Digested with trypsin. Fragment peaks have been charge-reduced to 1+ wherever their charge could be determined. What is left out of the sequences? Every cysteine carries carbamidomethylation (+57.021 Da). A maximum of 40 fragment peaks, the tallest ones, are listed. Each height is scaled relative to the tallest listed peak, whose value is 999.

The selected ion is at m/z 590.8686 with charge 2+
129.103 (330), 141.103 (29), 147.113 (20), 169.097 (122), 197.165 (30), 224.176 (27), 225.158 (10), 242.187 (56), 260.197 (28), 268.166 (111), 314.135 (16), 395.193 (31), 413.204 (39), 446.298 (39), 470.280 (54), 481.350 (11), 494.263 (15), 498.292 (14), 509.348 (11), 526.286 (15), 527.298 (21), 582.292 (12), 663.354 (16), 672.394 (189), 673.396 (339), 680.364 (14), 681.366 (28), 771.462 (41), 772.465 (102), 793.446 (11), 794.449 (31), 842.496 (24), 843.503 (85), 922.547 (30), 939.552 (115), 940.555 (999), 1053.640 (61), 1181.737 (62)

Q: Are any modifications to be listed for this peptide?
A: None.

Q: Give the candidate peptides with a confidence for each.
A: KLPAVPESVLK - very high, 99%

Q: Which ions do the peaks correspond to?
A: y1-H2O at 129.103 | y1 at 147.113 | b2-H2O at 224.176 | b2-NH3 at 225.158 | b2 at 242.187 | y2 at 260.197 | y4 at 446.298 | y9²⁺ at 470.280 | a5 at 481.350 | b5 at 509.348 | y6 at 672.394 | y7 at 771.462 | y8 at 842.496 | y9 at 939.552